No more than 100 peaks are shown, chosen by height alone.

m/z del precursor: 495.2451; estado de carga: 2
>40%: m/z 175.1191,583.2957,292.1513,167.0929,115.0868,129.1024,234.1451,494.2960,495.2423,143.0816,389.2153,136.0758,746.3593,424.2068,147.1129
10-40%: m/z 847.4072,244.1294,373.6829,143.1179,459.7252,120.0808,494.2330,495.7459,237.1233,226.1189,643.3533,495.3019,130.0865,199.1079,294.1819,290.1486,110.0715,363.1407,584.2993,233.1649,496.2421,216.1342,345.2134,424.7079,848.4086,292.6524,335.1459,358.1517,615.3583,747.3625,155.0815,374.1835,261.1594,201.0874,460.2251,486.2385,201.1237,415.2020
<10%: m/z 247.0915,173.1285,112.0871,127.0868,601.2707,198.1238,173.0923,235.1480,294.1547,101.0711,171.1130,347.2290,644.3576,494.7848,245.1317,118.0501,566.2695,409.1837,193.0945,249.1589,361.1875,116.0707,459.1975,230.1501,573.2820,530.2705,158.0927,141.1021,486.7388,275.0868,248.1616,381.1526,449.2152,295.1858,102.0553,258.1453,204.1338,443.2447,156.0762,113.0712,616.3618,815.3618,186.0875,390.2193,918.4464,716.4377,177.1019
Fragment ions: 110.0715 -> imm(H), 112.0871 -> imm(R-17), 115.0868 -> a2, 136.0758 -> imm(Y), 143.0816 -> b2, 155.0815 -> internal-AT-18, 158.0927 -> y1-17, 173.0923 -> internal-AT, 175.1191 -> y1, 216.1342 -> a3, 226.1189 -> b3-18, 244.1294 -> b3, 245.1317 -> b3 iso1, 290.1486 -> y2, 292.1513 -> y4^2, 292.6524 -> y4^2 iso1, 294.1547 -> internal-H[Carbamidomethyl]V, 358.1517 -> internal-YH[Carbamidomethyl], 373.6829 -> y5^2, 374.1835 -> y5^2 iso1, 389.2153 -> y3, 390.2193 -> y3 iso1, 409.1837 -> internal-H[Carbamidomethyl]VD, 415.2020 -> y6-18^2, 424.2068 -> y6^2, 424.7079 -> y6^2 iso1, 459.1975 -> internal-TYH[Carbamidomethyl], 459.7252 -> y7^2, 460.2251 -> y7^2 iso1, 486.2385 -> prec-18^2, 486.7388 -> prec-18^2 iso1, 495.2423 -> prec^2, 495.7459 -> prec^2 iso1, 566.2695 -> y4-17, 573.2820 -> a5, 583.2957 -> y4, 584.2993 -> y4 iso1, 601.2707 -> b5, 746.3593 -> y5, 747.3625 -> y5 iso1, 815.3618 -> b7, 847.4072 -> y6, 848.4086 -> y6 iso1, 918.4464 -> y7
Potential peptides:
1. AATYH[Carbamidomethyl]VDR (high)
PTMs: carbamidomethylation on H5
Formula: C42H64N14O14
Bond coverage: 7 of 7
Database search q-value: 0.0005
Measured neutral mass: 988.476 Da
Residues the ladder does not order: none

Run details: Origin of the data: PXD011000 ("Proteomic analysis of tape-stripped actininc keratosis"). Sample organism: Homo sapiens. Sample conditions: material: skin stratum corneum (tape strip); clinical group: actinic keratosis lesion. Proteins were subjected to digestion with trypsin. Instrument used: Q Exactive. Fragmentation used: HCD.